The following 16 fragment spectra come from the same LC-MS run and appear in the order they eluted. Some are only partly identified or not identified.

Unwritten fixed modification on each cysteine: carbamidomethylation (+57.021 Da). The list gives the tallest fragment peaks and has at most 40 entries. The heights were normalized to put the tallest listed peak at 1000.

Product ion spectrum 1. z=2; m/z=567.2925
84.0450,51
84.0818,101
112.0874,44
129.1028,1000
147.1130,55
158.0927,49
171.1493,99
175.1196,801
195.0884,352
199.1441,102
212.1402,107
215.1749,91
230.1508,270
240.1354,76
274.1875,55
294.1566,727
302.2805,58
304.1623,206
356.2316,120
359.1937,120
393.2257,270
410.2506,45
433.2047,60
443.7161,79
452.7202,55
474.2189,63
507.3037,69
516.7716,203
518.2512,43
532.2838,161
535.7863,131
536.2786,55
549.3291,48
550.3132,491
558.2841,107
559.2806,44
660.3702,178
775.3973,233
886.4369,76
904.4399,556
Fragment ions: [(175.1196, "y1 +R"), (304.1623, "y2 +E"), (433.2047, "y3 +E"), (660.3702, "y5 +KV"), (775.3973, "y6 +D"), (904.4399, "y7 +E"), (452.7202, "y7(2+)"), (516.7716, "y8(2+) +K"), (230.1508, "b2 +TK"), (359.1937, "b3 +E"), (474.2189, "b4 +D"), (158.0927, "y1-17"), (886.4369, "y7-18"), (443.7161, "y7-18(2+)"), (212.1402, "b2-18"), (558.2841, "parent-18(2+)"), (84.0450, "imm(E-18)"), (84.0818, "imm(K-17)"), (112.0874, "imm(R-17)")]
Peptide call: TKEDKVEER
P(correct): 99%

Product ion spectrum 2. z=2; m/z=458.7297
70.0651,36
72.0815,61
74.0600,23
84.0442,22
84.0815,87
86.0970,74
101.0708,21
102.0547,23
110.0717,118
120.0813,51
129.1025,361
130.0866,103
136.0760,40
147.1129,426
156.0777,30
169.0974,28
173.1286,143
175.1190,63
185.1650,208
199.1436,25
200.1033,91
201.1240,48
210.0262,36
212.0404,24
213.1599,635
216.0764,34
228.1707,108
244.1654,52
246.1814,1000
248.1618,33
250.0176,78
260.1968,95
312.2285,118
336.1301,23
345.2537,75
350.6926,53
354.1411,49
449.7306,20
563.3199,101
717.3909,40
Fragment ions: [(147.1129, "y1 +K"), (248.1618, "y2 +T"), (563.3199, "y5 +PAF"), (350.6926, "y6(2+) +H"), (354.1411, "b3 +TDH"), (129.1025, "y1-18"), (130.0866, "y1-17"), (336.1301, "b3-18"), (74.0600, "a1"), (70.0651, "imm(P)"), (84.0815, "imm(K-17)"), (110.0717, "imm(H)"), (120.0813, "imm(F)")]
Peptide call: TDHPAFTK
P(correct): 99%

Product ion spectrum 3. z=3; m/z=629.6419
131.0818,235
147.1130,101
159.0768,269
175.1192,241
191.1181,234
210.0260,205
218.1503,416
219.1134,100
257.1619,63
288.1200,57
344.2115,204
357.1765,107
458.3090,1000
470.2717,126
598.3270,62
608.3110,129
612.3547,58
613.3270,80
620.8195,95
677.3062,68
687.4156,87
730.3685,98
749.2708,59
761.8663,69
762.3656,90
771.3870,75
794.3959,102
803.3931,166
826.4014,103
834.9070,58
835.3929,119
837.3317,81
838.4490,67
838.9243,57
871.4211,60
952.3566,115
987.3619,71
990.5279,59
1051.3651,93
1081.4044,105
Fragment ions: [(147.1130, "y1 +K"), (218.1503, "y2 +A"), (687.4156, "y6"), (344.2115, "y6(2+)"), (990.5279, "y9 +TSD"), (834.9070, "y14(2+)"), (219.1134, "b2 +FA"), (835.3929, "b14(2+)"), (761.8663, "y13-18(2+)"), (762.3656, "y13-17(2+)"), (826.4014, "y14-17(2+)"), (191.1181, "a2"), (608.3110, "parent-64(3+)"), (470.2717, "internal DVRV")]
Peptide call: FAQQM(ox)M(ox)KTSDVRVDAK
P(correct): 90%

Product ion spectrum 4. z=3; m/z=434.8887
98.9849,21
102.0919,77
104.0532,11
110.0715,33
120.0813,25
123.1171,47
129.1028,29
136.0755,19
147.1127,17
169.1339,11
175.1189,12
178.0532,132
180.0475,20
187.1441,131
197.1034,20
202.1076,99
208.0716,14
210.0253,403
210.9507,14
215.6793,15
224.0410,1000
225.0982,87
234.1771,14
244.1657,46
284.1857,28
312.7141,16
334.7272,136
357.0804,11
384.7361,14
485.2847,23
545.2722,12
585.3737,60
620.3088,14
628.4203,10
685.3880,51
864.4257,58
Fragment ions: [(147.1127, "y1 +K"), (244.1657, "y2 +P"), (620.3088, "y6"), (864.4257, "y8 +PF"), (129.1028, "y1-18"), (187.1441, "a2"), (104.0532, "imm(M)"), (110.0715, "imm(H)"), (120.0813, "imm(F)")]
Peptide call: TISHPFSTGMPK
P(correct): 90%

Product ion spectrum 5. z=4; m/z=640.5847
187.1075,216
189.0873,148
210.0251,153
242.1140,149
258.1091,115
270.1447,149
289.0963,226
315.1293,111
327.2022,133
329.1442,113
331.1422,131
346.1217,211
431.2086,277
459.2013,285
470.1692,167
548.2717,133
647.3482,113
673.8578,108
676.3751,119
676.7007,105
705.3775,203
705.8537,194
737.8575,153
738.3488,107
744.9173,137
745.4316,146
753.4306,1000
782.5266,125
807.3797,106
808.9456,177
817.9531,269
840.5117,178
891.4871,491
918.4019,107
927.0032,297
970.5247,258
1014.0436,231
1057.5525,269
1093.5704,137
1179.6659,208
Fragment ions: [(840.5117, "y7"), (1179.6659, "y11"), (753.4306, "y14(2+) +PTK"), (817.9531, "y15(2+) +E"), (891.4871, "y16(2+) +F"), (927.0032, "y17(2+) +A"), (970.5247, "y18(2+) +S"), (647.3482, "y18(3+)"), (1014.0436, "y19(2+) +S"), (1057.5525, "y20(2+) +S"), (705.3775, "y20(3+)"), (187.1075, "b2 +VS"), (744.9173, "y14-17(2+)"), (808.9456, "y15-18(2+)"), (270.1447, "b3-18"), (189.0873, "internal ST"), (327.2022, "internal PTK")]
Peptide call: VSTSASSSAFEPTKGPNAPLRVNNK
P(correct): 90%

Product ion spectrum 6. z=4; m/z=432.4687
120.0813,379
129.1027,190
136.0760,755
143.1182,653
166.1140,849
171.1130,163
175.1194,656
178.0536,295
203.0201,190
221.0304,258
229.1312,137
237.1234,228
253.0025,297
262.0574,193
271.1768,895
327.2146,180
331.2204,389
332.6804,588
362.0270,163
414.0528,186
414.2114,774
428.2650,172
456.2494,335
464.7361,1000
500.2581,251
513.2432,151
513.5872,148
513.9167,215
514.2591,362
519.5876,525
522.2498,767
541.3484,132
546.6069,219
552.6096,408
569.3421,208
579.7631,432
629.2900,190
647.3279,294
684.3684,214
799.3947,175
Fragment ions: [(175.1194, "y1 +R"), (331.2204, "y2 +R"), (166.1140, "y2(2+)"), (332.6804, "y5(2+) +FAD"), (414.2114, "y6(2+) +Y"), (464.7361, "y7(2+) +T"), (522.2498, "y8(2+) +D"), (579.7631, "y9(2+) +D"), (519.5876, "y12(3+) +REL"), (552.6096, "y13(3+) +V"), (171.1130, "b2 +AV"), (327.2146, "b3 +R"), (569.3421, "b5 +EL"), (684.3684, "b6 +D"), (799.3947, "b7 +D"), (500.2581, "y4-17"), (647.3279, "y5-17"), (513.2432, "y8-18(2+)"), (143.1182, "a2"), (541.3484, "a5"), (514.2591, "internal RELD"), (120.0813, "imm(F)"), (136.0760, "imm(Y)")]
Peptide call: AVRELDDTYFADRR
P(correct): 99%

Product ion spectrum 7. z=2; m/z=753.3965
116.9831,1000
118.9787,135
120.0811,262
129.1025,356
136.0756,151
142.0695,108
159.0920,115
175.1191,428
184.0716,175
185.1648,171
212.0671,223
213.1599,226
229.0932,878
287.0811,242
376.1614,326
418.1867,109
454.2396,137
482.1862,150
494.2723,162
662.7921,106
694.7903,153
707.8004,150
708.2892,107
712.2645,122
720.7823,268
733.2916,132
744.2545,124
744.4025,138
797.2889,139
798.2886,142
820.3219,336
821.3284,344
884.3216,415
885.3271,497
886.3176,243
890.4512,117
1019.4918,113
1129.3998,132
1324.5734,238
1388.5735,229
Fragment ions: [(175.1191, "y1 +R"), (494.2723, "y4 +YGV"), (454.2396, "y8(2+)"), (213.1599, "b2 +VL"), (890.4512, "y8-17"), (1019.4918, "y9-17"), (185.1648, "a2"), (744.4025, "parent-18(2+)"), (136.0756, "imm(Y)"), (159.0920, "imm(W)")]
Peptide call: VLAWEAGREYGVR
P(correct): 90%

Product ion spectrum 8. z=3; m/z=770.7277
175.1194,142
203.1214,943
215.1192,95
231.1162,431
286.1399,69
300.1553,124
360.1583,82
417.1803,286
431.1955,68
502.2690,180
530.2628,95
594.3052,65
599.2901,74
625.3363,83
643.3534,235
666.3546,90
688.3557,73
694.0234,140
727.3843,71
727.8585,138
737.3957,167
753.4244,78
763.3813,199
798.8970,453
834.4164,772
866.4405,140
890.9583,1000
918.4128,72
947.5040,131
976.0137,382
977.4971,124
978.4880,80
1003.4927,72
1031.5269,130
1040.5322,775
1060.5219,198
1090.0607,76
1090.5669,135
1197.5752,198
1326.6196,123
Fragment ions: [(175.1194, "y1 +R"), (666.3546, "y6"), (737.3957, "y7 +A"), (866.4405, "y8 +E"), (1003.4927, "y9 +H"), (1060.5219, "y10 +G"), (1197.5752, "y11 +H"), (599.2901, "y11(2+)"), (1326.6196, "y12 +E"), (727.8585, "y13(2+) +K"), (763.3813, "y14(2+) +A"), (798.8970, "y15(2+) +A"), (834.4164, "y16(2+) +A"), (890.9583, "y17(2+) +L"), (947.5040, "y18(2+) +I"), (976.0137, "y19(2+) +G"), (1040.5322, "y20(2+) +E"), (694.0234, "y20(3+)"), (1090.0607, "y21(2+) +V"), (231.1162, "b2 +MV"), (360.1583, "b3 +E"), (417.1803, "b4 +G"), (530.2628, "b5 +I"), (643.3534, "b6 +L"), (1031.5269, "y20-18(2+)"), (625.3363, "b6-18"), (203.1214, "a2"), (502.2690, "a5"), (286.1399, "internal VEG"), (300.1553, "internal EGI"), (1090.5669, "y21(2+) M+1")]
Peptide call: MVEGILAAAKEHGHEATGGYIR
P(correct): 99%

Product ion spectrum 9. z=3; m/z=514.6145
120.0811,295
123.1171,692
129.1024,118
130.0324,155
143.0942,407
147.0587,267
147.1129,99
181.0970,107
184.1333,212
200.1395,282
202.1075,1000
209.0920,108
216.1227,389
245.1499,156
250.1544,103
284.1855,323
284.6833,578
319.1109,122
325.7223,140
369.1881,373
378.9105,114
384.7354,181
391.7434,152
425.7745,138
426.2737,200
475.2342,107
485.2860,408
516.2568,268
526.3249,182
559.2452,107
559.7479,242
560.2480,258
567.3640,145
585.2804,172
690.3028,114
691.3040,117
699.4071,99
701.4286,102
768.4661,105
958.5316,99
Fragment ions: [(701.4286, "y6"), (958.5316, "y9 +DAA"), (200.1395, "a2")]
Peptide call: NLNELDAAADVIKR
P(correct): 60%

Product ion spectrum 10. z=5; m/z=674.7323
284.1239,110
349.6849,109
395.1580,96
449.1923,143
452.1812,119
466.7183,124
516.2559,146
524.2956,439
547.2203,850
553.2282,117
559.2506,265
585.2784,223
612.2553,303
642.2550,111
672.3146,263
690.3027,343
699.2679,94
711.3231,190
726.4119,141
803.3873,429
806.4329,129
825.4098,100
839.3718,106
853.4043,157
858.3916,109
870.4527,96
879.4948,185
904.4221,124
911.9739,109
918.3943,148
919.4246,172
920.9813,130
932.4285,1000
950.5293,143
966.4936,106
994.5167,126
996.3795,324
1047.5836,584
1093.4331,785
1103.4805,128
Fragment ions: [(879.4948, "y8"), (950.5293, "y9 +A"), (1047.5836, "y10 +P"), (524.2956, "y10(2+)"), (920.9813, "y19-17(2+)"), (559.2506, "b5-18"), (1103.4805, "b21-18(2+)")]
Peptide call: EGDKFPM(ox)DSTFQIKGDAGPADVPASEIFAGKK
P(correct): 60%

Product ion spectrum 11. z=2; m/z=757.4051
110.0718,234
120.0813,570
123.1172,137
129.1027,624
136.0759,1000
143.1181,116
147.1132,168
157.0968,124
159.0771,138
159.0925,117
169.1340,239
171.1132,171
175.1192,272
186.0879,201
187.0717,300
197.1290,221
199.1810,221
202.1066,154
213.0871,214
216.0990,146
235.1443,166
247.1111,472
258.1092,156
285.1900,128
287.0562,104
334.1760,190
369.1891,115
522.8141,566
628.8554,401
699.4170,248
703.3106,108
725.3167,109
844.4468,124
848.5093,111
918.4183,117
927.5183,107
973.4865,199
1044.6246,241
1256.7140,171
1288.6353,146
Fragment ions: [(175.1192, "y1 +R"), (848.5093, "y7"), (1044.6246, "y9 +PV"), (522.8141, "y9(2+)"), (1256.7140, "y11 +PD"), (628.8554, "y11(2+)"), (187.0717, "b2 +DA"), (258.1092, "b3 +A"), (159.0771, "a2"), (120.0813, "imm(F)")]
Peptide call: DAAPDPVVEKFLGR
P(correct): 90%

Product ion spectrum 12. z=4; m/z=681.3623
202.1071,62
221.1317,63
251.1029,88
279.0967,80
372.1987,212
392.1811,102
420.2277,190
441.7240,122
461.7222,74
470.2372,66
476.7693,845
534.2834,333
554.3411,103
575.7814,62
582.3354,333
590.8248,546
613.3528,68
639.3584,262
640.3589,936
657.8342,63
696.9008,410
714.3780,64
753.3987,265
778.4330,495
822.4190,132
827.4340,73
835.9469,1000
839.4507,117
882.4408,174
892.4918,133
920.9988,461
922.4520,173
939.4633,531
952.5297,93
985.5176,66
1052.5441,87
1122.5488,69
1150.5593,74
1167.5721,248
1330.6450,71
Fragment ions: [(613.3528, "y5"), (839.4507, "y7 +PE"), (420.2277, "y7(2+)"), (952.5297, "y8 +I"), (476.7693, "y8(2+)"), (534.2834, "y9(2+) +D"), (590.8248, "y10(2+) +L"), (640.3589, "y11(2+) +V"), (696.9008, "y12(2+) +L"), (778.4330, "y13(2+) +Y"), (835.9469, "y14(2+) +D"), (892.4918, "y15(2+) +I"), (920.9988, "y16(2+) +G"), (985.5176, "y17(2+) +E"), (372.1987, "b3 +RQS"), (582.3354, "b5 +PL"), (639.3584, "b6 +G"), (753.3987, "b7 +N"), (882.4408, "b8 +E"), (441.7240, "b8(2+)"), (939.4633, "b9 +G"), (470.2372, "b9(2+)"), (1052.5441, "b10 +I"), (1167.5721, "b11 +D"), (1330.6450, "b12 +Y"), (822.4190, "y7-17"), (827.4340, "y14-17(2+)"), (461.7222, "b9-17(2+)"), (575.7814, "b11-17(2+)"), (554.3411, "a5"), (251.1029, "internal DY-28"), (279.0967, "internal DY"), (392.1811, "internal IDY")]
Peptide call: RQSPLGNEGIDYLVLDIPEQGPRR
P(correct): 99%

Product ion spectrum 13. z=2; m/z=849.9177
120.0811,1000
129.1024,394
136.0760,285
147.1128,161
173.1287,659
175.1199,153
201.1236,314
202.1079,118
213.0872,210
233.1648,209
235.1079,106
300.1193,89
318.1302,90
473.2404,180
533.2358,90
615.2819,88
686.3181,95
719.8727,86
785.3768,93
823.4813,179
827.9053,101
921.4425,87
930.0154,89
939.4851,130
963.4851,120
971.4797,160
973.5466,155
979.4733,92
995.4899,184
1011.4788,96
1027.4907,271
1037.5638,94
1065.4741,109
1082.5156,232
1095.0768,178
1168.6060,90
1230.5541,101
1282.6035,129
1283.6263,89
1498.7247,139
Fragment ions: [(147.1128, "y1 +K"), (473.2404, "y3 +YY"), (1011.4788, "y7"), (1082.5156, "y8 +A"), (1498.7247, "y12"), (201.1236, "b2 +TV"), (129.1024, "y1-18"), (785.3768, "b8-18"), (173.1287, "a2"), (300.1193, "internal SET-18"), (318.1302, "internal SET"), (120.0811, "imm(F)"), (136.0760, "imm(Y)")]
Peptide call: TVSETVADFYIYYK
P(correct): 90%

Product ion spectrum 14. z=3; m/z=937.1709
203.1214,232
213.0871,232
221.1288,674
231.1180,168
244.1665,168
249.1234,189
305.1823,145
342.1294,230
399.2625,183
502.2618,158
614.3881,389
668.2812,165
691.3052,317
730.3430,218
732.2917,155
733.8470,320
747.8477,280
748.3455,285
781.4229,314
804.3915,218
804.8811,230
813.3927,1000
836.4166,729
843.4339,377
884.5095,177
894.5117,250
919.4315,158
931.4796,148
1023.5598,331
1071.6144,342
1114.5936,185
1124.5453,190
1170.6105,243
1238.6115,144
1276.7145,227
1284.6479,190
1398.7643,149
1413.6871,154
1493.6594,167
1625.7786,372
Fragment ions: [(305.1823, "y3 +GTK"), (614.3881, "y6 +PVL"), (1071.6144, "y20(2+)"), (1276.7145, "y24(2+)"), (668.2812, "b6")]
Peptide call: CPPANQPLSFSLVSNNIIKDPVLGTK
P(correct): 60%

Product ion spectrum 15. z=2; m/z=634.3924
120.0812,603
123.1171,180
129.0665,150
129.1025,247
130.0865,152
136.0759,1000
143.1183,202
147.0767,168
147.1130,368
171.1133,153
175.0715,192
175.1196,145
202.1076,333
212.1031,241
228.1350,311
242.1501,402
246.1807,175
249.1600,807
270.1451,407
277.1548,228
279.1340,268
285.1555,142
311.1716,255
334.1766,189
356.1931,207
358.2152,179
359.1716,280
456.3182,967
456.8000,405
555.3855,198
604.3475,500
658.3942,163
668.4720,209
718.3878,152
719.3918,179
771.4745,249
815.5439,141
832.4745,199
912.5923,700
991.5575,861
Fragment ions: [(147.1130, "y1 +K"), (246.1807, "y2 +V"), (456.3182, "y4 +PL"), (555.3855, "y5 +V"), (668.4720, "y6 +L"), (815.5439, "y7 +F"), (912.5923, "y8 +P"), (456.8000, "y8(2+)"), (129.0665, "b2 +AG"), (242.1501, "b3 +L"), (356.1931, "b4 +N"), (129.1025, "y1-18"), (130.0865, "y1-17"), (285.1555, "internal GLN"), (358.2152, "internal PFL"), (359.1716, "internal NPF"), (120.0812, "imm(F)")]
Peptide call: AGLNPFLVPLVK
P(correct): 99%

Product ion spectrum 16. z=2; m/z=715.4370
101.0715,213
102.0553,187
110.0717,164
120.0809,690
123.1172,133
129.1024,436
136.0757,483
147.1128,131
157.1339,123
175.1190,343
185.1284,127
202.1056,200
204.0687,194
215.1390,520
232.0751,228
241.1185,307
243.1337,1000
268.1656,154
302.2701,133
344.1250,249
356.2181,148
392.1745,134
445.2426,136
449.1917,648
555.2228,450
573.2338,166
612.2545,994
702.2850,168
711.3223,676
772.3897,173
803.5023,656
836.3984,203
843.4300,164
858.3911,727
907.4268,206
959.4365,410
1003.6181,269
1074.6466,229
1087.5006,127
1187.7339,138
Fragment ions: [(147.1128, "y1 +K"), (803.5023, "y7"), (1003.6181, "y9 +TV"), (1074.6466, "y10 +A"), (1187.7339, "y11 +I"), (243.1337, "b2 +LE"), (356.2181, "b3 +I"), (129.1024, "y1-18"), (215.1390, "a2"), (445.2426, "internal VPTF"), (102.0553, "imm(E)"), (120.0809, "imm(F)")]
Peptide call: LEIATVPTFVLVK
P(correct): 90%

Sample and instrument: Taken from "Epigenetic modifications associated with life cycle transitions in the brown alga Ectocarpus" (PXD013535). The sample derives from Ectocarpus siliculosus. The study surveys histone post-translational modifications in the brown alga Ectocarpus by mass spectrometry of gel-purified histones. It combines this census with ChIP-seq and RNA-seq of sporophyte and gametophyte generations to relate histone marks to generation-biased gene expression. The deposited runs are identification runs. Sample details: strain: Ec32; material: histones from isolated nuclei; extract: acid-extracted histones, SDS-PAGE gel band, protease digest. The enzyme used for digestion was trypsin. Acquisition details: instrument Q Exactive HF-X, fragmentation HCD.